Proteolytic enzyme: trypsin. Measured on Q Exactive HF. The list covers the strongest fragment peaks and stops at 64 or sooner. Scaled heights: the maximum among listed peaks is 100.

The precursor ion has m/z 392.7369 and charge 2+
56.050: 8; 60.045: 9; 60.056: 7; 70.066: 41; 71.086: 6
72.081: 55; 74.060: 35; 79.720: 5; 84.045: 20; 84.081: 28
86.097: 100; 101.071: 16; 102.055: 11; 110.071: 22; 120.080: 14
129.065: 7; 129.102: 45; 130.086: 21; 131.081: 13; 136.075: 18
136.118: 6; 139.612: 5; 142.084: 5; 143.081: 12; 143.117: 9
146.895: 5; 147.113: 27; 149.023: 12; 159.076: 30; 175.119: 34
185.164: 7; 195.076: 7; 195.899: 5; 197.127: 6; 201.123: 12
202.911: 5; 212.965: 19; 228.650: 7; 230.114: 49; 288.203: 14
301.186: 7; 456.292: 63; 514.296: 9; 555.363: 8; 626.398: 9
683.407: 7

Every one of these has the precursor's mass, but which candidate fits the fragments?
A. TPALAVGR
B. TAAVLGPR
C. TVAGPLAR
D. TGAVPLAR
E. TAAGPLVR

D, i.e. TGAVPLAR. Matches among the b and y ions: 2 for A, 2 for B, 5 for C, 7 for D and 2 for E.

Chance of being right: 0.99
Ions assigned: 70.07 imm. P, 72.08 imm. V, 74.06 a1, 86.10 imm. L/I, 101.07 internal GA-CO, 129.07 internal GA, 131.08 a2, 159.08 b2, 175.12 y1, 197.13 internal VP, 228.65 y4²⁺, 230.11 b3, 456.29 y4, 555.36 y5, 626.40 y6